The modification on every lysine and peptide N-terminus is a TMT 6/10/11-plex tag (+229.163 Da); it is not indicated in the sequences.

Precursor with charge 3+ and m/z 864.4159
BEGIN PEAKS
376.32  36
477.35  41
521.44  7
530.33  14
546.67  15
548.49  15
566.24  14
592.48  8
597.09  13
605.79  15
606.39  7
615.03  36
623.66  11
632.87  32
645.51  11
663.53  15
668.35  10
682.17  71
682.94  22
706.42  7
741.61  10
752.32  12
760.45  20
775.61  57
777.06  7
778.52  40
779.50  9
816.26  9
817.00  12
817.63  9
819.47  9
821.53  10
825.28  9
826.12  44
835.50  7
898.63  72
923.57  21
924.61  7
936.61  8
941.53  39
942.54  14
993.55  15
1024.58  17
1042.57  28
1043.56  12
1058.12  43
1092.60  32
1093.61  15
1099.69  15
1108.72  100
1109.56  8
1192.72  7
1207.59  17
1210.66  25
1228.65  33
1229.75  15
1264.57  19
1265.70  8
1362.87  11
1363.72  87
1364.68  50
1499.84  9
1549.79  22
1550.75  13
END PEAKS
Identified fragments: 1108.72 is b18^2+ | 1363.72 is b11 | 898.63 is b14-18^2+ | 682.17 is b11^2+ | 775.61 is b12^2+ | 1364.68 is b11 isotope | 826.12 is b13^2+ | 1058.12 is b17^2+ | 477.35 is y2 | 778.52 is y5 | 941.53 is y6 | 615.03 is y8^2+ | 376.32 is y1 | 1228.65 is y8 | 1092.60 is b8 | 632.87 is b10^2+ | 1042.57 is y7 | 1210.66 is y8-18 | 1549.79 is b12 | 923.57 is y6-18 | 760.45 is y5-18 | 1264.57 is b10 | 1207.59 is b9 | 1024.58 is y7-18 | 993.55 is b7 | 663.53 is y4 | 1229.75 is y8 isotope | 548.49 is y3 | 1093.61 is b8 isotope | 1099.69 is b18-18^2+ | 530.33 is y3-18 | 942.54 is y6 isotope | 1550.75 is b12 isotope | 1043.56 is y7 isotope | 817.00 is b13-18^2+ | 645.51 is y4-18 | 741.61 is y11-18^2+ | 821.53 is b5 | 779.50 is y5 isotope | 1499.84 is y11 | 819.47 is y13-18^2+ | 936.61 is b6 | 592.48 is b3 | 1265.70 is b10 isotope | 924.61 is y6-18 isotope | 706.42 is b4 | 521.44 is b2
Best match: QYANDN(deam)GVDGVWTYDDATK
ID confidence: 95%
Modified residues: deamidation on N6
Formula: C108[13C]8H169N25[15N]2O40
Calculated mass: 2590.2229 Da
Error: +1.1 ppm
Intensity explained: 87%
Cleavages seen: 17 of 18
Protein: Immunoglobulin G-binding protein G (spg, P06654)
Protein positions: 328-346
Neutral mass: 2590.226 Da

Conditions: Sample source (organism): Homo sapiens. Experimental condition: extract: KDM4C chromatin immunoprecipitation (RIME). Enzyme: trypsin. Which instrument and fragmentation? LTQ Orbitrap Velos and CID. Fragments were measured at unit resolution, so match them within 0.5 m/z.